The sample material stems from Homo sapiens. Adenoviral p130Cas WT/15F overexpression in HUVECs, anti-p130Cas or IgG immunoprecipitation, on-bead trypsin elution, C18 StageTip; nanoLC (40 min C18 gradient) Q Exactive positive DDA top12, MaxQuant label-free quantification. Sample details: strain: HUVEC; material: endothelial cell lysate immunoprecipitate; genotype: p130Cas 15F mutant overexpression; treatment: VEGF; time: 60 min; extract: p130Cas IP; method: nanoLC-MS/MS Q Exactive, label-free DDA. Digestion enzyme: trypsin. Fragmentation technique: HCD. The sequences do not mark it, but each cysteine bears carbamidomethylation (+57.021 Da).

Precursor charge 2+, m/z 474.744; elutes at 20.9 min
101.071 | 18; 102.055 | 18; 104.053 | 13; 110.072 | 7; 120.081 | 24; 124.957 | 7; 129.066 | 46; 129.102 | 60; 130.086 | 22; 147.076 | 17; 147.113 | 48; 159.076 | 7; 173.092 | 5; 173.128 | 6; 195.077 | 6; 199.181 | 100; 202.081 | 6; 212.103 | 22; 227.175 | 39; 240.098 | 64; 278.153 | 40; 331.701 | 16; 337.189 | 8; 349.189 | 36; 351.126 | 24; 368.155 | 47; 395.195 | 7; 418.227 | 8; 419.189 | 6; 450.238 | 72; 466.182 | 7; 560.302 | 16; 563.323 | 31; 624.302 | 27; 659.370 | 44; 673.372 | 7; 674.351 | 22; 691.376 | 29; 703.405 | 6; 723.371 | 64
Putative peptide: Q(deam)QQLTAMK
Confidence: 0.65
Next best: QQ(deam)QLTAMK (0.35)
Measured neutral mass: 947.473 Da
Matched peaks for the first candidate: 101.071 [imm(Q)], 102.055 [a1], 104.053 [imm(M)], 129.102 [y1-H2O], 130.086 [y1-NH3], 147.113 [y1], 173.092 [internal TA], 240.098 [b2-H2O], 278.153 [y2], 337.189 [y6-H2O^2], 349.189 [y3], 368.155 [b3-H2O], 450.238 [y4], 563.323 [y5], 673.372 [y6-H2O], 674.351 [y6-NH3], 691.376 [y6]